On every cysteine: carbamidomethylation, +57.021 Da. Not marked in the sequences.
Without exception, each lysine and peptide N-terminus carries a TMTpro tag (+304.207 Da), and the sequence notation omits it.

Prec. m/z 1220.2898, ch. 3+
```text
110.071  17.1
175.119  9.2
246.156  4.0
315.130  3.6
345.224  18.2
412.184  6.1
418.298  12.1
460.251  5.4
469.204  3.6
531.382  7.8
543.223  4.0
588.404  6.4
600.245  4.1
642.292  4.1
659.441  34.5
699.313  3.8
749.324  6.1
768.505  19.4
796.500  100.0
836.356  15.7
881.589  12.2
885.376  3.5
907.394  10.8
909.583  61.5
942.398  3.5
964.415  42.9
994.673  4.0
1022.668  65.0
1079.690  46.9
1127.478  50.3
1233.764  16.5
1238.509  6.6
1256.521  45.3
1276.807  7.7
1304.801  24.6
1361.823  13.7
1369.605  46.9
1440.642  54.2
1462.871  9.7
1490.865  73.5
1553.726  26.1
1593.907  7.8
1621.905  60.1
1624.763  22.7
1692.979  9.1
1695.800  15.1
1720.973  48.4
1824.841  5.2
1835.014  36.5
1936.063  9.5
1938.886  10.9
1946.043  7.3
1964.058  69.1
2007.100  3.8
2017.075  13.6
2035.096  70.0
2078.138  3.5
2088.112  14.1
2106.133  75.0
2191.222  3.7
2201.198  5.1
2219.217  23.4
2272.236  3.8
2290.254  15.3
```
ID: ILGAHILGPGAGEMVNEAALALEYGASCEDVAR, probability 99%
Calculated mass: 3657.8456 Da; Backbone bonds with an ion: 30 of 32; Species: Rattus norvegicus; Precursor neutral mass: 3657.848 Da; Residues whose order the peaks leave open: P9-G10, C28-E29
Labelled peaks:
110.071,immonium H
175.119,y1
246.156,y2
315.130,internal-NEA
345.224,y3
412.184,internal-PGAGE
418.298,b1
460.251,y4
531.382,b2
543.223,internal-PGAGEM
588.404,b3
659.441,b4
749.324,y6
768.505,a5
796.500,b5
836.356,y7
881.589,a6
907.394,y8
909.583,b6
964.415,y9
994.673,a7
1022.668,b7
1079.690,b8
1127.478,y10
1233.764,b10
1238.509,y11-H2O
1256.521,y11
1276.807,a11
1304.801,b11
1361.823,b12
1369.605,y12
1440.642,y13
1462.871,a13
1490.865,b13
1553.726,y14
1593.907,a14
1621.905,b14
1624.763,y15
1692.979,a15
1695.800,y16
1720.973,b15
1824.841,y17
1835.014,b16
1936.063,a17
1938.886,y18
1946.043,b17-H2O
1964.058,b17
2007.100,a18
2017.075,b18-H2O
2035.096,b18
2078.138,a19
2088.112,b19-H2O
2106.133,b19
2191.222,a20
2201.198,b20-H2O
2219.217,b20
2272.236,b21-H2O
2290.254,b21

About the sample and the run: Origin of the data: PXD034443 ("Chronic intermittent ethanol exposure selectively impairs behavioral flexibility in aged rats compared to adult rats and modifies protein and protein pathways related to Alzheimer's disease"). Taxon: Rattus norvegicus. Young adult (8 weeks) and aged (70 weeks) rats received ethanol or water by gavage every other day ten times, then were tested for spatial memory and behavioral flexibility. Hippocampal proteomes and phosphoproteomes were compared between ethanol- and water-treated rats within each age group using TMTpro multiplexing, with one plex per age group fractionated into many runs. Sample details: material: hippocampus; time: young adult (8 weeks old at start); tmt mix: ethanol gavage and water gavage rats; fraction: 5. The peptides result from digestion with trypsin. Mass spectrometer: Q Exactive HF.